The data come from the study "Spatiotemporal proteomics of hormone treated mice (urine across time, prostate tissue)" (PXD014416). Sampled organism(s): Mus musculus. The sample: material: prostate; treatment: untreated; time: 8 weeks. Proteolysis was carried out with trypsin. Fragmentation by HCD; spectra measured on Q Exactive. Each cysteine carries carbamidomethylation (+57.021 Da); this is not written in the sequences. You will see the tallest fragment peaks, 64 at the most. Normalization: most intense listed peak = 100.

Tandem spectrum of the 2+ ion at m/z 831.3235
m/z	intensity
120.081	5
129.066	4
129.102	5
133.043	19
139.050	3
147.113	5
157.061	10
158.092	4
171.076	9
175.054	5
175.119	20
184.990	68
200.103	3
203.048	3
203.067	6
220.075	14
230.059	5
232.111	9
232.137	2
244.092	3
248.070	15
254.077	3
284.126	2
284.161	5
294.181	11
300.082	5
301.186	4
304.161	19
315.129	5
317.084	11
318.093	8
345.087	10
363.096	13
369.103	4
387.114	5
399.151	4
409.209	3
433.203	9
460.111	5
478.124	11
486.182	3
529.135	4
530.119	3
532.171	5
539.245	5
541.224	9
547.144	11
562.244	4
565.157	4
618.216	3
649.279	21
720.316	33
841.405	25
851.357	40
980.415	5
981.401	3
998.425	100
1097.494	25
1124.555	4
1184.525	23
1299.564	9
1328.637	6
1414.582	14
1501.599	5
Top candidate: CSDDSVFMASEEER
ID confidence: 0.99
Alternative assignments: none
Molecular formula: C65H100N18O29S2; Calculated mass: 1660.6345 Da; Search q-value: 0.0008; From protein: Protein-glutamine gamma-glutamyltransferase 4 (Tgm4, Q8BZH1); Location: 132-145; Cleavage: one end was not made by the enzyme; Stretches of unproven order: none
Matched peaks: Imm-F 120.081, a1 133.043, y1-NH3 158.092, y1 175.119, int SD 203.067, a2 220.075, b2-H2O 230.059, b2 248.070, int SDD-H2O 300.082, y2 304.161, int SDD 318.093, b3-H2O 345.087, b3 363.096, y3 433.203, b4-H2O 460.111, b4 478.124, b5-H2O 547.144, y4 562.244, b5 565.157, y5 649.279, y6 720.316, y7 851.357, y8-H2O 980.415, y8-NH3 981.401, y8 998.425, y9 1097.494, y10 1184.525, y11 1299.564, y12 1414.582, y13 1501.599